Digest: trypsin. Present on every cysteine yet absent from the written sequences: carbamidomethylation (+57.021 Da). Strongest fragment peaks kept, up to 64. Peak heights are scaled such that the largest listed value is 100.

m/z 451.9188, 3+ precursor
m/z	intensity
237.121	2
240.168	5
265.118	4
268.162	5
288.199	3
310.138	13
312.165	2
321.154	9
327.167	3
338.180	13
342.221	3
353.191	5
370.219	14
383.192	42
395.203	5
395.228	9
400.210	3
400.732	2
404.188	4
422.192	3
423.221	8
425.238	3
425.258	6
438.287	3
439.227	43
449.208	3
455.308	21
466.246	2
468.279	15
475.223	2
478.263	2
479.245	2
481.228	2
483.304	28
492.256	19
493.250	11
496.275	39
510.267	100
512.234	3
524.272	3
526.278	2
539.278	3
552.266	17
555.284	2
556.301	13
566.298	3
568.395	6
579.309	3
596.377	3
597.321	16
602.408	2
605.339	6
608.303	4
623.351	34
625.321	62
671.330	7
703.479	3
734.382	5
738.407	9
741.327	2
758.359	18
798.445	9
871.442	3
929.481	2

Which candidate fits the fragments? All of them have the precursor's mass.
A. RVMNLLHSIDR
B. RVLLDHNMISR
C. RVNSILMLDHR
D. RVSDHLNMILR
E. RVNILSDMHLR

RVNILSDMHLR, listed as E. Count of matched b and y ions: 0 for A, 1 for B, 2 for C, 1 for D and 11 for E.

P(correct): 0.99
Peak assignments: 288.199 y2, 425.258 y3, 556.301 y4, 671.330 y5, 758.359 y6, 871.442 y7, 370.219 b3, 483.304 b4, 596.377 b5, 798.445 b7, 929.481 b8, 539.278 y4-NH3, 327.167 y5-H2O++, 741.327 y6-NH3, 353.191 b3-NH3, 342.221 a3, 455.308 a4, 568.395 a5